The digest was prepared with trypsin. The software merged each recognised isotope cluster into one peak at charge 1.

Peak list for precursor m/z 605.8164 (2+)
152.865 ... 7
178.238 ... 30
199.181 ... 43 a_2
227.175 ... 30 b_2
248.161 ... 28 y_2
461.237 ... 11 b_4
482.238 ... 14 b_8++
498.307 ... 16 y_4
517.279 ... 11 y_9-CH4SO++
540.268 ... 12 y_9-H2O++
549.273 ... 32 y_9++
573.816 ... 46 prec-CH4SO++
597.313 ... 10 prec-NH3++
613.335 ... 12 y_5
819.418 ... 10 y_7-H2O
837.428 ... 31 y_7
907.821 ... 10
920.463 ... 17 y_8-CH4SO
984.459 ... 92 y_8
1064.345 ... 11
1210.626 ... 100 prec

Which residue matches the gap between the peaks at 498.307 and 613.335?
The match is aspartate (D): gap 115.028, residue mass 115.027.

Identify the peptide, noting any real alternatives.
* ILM[Oxidation]SHDIHTK | 99%

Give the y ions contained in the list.
y2, y4, y5, y7, y8 and y9.

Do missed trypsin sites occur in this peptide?
No missed sites.

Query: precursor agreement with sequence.
The calculated m/z comes out at 605.8161, for an error of +0.5 ppm.